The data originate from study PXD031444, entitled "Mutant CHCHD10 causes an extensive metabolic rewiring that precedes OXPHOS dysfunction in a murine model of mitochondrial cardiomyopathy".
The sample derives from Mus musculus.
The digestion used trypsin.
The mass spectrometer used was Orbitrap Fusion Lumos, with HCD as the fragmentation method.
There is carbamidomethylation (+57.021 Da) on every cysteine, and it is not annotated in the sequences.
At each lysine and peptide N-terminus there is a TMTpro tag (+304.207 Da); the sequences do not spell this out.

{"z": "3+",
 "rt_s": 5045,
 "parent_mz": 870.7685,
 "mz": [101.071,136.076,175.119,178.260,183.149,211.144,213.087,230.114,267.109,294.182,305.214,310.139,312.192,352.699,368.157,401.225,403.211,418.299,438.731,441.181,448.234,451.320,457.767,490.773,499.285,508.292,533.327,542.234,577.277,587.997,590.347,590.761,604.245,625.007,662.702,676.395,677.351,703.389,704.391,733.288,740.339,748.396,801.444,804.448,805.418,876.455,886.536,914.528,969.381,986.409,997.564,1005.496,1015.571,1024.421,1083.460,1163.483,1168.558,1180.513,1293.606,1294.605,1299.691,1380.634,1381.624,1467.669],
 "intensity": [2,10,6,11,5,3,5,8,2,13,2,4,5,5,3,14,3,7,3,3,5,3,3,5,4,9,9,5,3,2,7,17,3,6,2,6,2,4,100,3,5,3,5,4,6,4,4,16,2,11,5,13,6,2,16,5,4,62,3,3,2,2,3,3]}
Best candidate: LDGNPLTQSSLPPDMYECLR
Certainty: confident
Formula: C106[13C]7H181N27[15N]2O37S2 | Monoisotopic mass: 2609.2790 Da | Explained intensity: 76% | Bonds covered: 17 of 19 | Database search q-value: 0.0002 | Species: Mus musculus | Neutral mass: 2609.284 Da | Residues the ladder does not order: D14-M15, C18-L19
Labelled peaks: Imm-Q (101.071) | Imm-Y (136.076) | y1 (175.119) | internal PL-CO (183.149) | internal PL (211.144) | internal PD (213.087) | internal TQ (230.114) | internal PLT-H2O (294.182) | cleaved tag (305.214) | internal PPD (310.139) | internal PLT (312.192) | b1 (418.299) | internal PPDM (441.181) | y3 (448.234) | b2 (533.327) | y8²⁺ (542.234) | y4 (577.277) | b3 (590.347) | y9²⁺ (590.761) | internal PPDMY (604.245) | a4 (676.395) | b4 (704.391) | internal PPDMYE (733.288) | y5 (740.339) | b5 (801.444) | a6 (886.536) | b6 (914.528) | y7-NH3 (969.381) | y7 (986.409) | b7-H2O (997.564) | b7 (1015.571) | y8 (1083.460) | y9-NH3 (1163.483) | y9 (1180.513) | y10 (1293.606) | y10 M+1 (1294.605) | b10-H2O (1299.691) | y11 (1380.634) | y12 (1467.669)